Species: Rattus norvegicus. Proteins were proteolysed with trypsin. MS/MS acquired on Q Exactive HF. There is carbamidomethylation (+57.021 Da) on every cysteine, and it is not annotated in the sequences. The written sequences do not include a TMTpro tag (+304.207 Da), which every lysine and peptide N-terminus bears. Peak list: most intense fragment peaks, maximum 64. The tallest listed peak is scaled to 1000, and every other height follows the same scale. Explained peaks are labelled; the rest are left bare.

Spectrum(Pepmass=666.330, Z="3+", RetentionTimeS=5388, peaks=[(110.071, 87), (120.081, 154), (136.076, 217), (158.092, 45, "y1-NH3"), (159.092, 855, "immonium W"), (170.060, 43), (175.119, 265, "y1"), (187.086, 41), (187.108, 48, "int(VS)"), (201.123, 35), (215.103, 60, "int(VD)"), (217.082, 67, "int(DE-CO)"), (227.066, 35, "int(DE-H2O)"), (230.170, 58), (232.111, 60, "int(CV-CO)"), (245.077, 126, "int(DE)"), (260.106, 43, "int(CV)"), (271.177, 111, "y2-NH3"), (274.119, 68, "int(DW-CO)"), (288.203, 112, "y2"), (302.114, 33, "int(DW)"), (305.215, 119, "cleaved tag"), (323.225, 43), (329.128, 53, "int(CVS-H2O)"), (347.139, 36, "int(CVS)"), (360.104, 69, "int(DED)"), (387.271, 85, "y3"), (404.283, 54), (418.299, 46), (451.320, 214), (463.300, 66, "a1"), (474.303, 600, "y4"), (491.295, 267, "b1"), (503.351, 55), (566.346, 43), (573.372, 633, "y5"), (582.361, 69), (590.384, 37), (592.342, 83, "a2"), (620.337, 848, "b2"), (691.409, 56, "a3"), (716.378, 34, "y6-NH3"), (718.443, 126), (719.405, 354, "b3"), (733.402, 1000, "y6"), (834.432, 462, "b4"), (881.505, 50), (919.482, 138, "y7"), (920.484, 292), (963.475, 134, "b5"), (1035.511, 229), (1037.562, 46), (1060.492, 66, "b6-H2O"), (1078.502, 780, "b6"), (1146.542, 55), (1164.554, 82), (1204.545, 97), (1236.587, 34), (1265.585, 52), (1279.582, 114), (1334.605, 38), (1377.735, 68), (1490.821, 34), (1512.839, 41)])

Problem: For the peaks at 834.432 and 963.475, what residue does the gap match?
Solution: The peaks are 129.043 apart, matching glutamate (E) with residue mass 129.043.

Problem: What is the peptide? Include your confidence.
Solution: WEVDEDWCVSVLR - secure, 99%

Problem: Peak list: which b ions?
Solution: b1, b2, b3, b4, b5 and b6.